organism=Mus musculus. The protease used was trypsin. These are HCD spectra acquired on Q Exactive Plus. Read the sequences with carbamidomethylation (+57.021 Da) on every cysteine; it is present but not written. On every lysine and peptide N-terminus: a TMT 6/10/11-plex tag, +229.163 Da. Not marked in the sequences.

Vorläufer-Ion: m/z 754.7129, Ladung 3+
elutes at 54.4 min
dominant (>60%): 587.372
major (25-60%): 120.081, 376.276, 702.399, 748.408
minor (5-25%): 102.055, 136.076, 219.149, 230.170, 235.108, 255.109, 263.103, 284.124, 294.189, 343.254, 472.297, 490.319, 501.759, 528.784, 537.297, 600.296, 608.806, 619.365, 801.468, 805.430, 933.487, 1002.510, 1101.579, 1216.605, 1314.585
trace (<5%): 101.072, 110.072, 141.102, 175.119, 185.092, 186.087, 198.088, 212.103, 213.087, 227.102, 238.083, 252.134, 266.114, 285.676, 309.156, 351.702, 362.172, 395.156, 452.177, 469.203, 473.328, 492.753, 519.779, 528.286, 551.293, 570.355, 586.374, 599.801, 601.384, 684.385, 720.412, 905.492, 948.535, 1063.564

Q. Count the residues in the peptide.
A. The peptide is 15 residues long.

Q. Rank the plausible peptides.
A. IEFEGQS(ph)VDFVDPNK [strong]

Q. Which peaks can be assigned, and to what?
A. 376.28 = y1, 490.32 = y2, 587.37 = y3, 294.19 = y3++, 702.40 = y4, 351.70 = y4++, 801.47 = y5, 948.54 = y6, 1063.56 = y7, 343.25 = b1, 472.30 = b2, 619.37 = b3, 748.41 = b4, 805.43 = b5, 933.49 = b6, 1314.59 = b9, 285.68 = y3-NH3++, 684.39 = y4-H2O, 1002.51 = b7-H3PO4, 1101.58 = b8-H3PO4, 1216.61 = b9-H3PO4, 720.41 = a4, 905.49 = a6, 185.09 = internal-DP-CO, 186.09 = internal-GQ, 212.10 = internal-PN, 213.09 = internal-DP, 235.11 = internal-DF-CO, 263.10 = internal-DF, 362.17 = internal-VDF, 101.07 = Imm-Q, 102.06 = Imm-E, 120.08 = Imm-F, 230.17 = intact tag

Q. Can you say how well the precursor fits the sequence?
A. m/z (calc) = 754.7080; error = +6.4 ppm.

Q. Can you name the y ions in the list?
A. y1, y2, y3, y4, y5, y6 and y7.

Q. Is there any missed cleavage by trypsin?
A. There are none.

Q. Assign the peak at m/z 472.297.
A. m/z 472.297 = b2; the first 2 residues (IE), charge 1+.